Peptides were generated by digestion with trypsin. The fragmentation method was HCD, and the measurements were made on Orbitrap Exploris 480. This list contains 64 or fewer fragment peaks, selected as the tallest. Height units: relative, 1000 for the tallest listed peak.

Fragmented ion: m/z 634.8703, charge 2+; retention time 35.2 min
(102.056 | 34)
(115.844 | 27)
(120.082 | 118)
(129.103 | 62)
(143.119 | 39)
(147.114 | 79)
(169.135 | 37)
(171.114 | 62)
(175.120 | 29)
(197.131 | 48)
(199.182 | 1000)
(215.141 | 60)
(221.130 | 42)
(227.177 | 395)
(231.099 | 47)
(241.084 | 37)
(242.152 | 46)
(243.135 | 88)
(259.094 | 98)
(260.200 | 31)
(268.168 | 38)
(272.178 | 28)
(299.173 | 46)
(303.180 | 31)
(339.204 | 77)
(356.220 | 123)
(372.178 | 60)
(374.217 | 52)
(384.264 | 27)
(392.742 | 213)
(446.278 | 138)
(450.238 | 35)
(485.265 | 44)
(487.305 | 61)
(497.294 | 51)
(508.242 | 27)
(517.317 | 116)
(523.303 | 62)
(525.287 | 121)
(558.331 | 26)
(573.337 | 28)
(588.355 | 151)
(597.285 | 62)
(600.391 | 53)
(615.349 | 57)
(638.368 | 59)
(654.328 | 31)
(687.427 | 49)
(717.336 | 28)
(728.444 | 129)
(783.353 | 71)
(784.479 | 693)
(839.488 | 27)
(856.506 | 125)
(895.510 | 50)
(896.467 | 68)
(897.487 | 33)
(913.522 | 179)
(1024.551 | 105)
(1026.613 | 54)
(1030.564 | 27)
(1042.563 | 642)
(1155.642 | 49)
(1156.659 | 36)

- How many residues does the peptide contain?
  Length: 11 residues.

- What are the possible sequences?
  LIEEPVAAWIK, probability 0.99

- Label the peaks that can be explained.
  * 147.114 = y1
* 260.200 = y2
* 446.278 = y3
* 517.317 = y4
* 588.355 = y5
* 687.427 = y6
* 784.479 = y7
* 392.742 = y7²⁺
* 913.522 = y8
* 1042.563 = y9
* 1155.642 = y10
* 227.177 = b2
* 356.220 = b3
* 485.265 = b4
* 129.103 = y1-H2O
* 895.510 = y8-H2O
* 1024.551 = y9-H2O
* 199.182 = a2
* 169.135 = int PV-CO
* 197.131 = int PV
* 215.141 = int IE-CO
* 231.099 = int EE-CO
* 241.084 = int EE-H2O
* 243.135 = int IE
* 259.094 = int EE
* 268.168 = int PVA
* 339.204 = int PVAA
* 372.178 = int IEE
* 525.287 = int PVAAW
* 638.368 = int PVAAWI
* 102.056 = imm E
Further peaks fit a co-eluting peptide: LGAGLQQLLAGAR (2+, m/z 634.39): b2 171.114, y1 175.120, b3 242.152, b4 299.173, y3 303.180, y4 374.217, y5 487.305, y6 600.391, y7 728.444, y8 856.506, y10 1026.613